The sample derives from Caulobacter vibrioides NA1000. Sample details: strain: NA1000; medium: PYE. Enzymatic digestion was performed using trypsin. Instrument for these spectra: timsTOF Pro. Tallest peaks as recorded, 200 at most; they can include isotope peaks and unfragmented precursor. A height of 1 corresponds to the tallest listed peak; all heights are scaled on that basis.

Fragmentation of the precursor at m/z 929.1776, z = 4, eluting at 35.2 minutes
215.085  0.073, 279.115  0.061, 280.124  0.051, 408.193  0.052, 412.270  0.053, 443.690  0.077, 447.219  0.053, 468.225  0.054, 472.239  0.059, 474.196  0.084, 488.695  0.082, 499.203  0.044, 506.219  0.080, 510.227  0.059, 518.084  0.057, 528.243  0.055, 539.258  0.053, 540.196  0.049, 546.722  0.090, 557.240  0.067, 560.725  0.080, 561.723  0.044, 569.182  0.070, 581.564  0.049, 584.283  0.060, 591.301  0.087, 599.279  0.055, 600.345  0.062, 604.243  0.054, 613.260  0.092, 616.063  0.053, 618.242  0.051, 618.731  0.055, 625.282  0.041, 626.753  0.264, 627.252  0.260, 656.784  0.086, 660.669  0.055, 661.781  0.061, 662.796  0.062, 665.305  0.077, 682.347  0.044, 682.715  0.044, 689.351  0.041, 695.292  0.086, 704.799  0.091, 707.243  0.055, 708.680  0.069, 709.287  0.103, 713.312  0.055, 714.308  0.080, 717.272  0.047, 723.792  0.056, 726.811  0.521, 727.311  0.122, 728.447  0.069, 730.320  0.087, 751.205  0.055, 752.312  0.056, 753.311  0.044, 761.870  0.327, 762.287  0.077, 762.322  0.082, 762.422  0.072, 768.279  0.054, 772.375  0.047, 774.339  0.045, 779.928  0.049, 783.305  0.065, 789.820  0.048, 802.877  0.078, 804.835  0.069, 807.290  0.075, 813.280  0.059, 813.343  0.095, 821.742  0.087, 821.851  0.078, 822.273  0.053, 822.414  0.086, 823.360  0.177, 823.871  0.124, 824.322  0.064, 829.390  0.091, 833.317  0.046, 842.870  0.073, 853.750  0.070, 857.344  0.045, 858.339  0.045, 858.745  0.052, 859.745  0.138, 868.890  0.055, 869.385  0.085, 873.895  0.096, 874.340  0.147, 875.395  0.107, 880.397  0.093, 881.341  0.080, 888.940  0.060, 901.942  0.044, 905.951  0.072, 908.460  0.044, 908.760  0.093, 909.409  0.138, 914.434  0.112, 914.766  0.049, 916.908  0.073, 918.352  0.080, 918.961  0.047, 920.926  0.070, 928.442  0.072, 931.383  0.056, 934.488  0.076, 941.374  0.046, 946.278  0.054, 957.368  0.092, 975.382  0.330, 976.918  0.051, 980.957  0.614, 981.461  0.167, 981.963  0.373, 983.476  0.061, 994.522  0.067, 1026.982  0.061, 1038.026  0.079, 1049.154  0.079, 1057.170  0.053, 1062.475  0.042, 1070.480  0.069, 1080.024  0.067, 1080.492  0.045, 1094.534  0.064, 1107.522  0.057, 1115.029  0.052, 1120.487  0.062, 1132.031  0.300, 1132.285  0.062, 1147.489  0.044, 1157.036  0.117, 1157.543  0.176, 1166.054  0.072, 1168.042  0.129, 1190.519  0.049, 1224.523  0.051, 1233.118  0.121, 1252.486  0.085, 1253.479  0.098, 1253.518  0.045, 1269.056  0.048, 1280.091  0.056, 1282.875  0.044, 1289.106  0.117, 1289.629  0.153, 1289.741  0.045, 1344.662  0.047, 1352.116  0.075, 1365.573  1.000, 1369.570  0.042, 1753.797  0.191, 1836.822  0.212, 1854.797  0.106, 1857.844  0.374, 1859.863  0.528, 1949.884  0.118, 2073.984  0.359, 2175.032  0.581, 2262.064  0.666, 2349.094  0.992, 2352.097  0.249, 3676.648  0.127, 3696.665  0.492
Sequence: TPQNSADC[Carbamidomethyl]TYNLSSTLTLTSTQYNSHKEYTC[Carbamidomethyl]K
Est. probability: 0.90
Calculated monoisotopic mass: 3712.6621 Da
Mass error: +5.2 ppm
Ion assignments:
408.193 → y3
510.227 → b5-H2O
528.243 → b5
599.279 → b6
613.260 → int PQNSAD
656.784 → y10-NH3++
665.305 → y10++
714.308 → b7
823.360 → y13++
873.895 → y14++
874.340 → b8
957.368 → b9-H2O
975.382 → b9
980.957 → y16++
981.461 → y16++ iso1
981.963 → y16++ iso2
1166.054 → y20-H2O++
1252.486 → b11
1253.479 → b11 iso1
1280.091 → y22-NH3++
1365.573 → b12
1753.797 → b16
1836.822 → b17-H2O
1854.797 → b17
1859.863 → y15
1949.884 → b18-H2O
2073.984 → y17
2175.032 → y18
2262.064 → y19
2349.094 → y20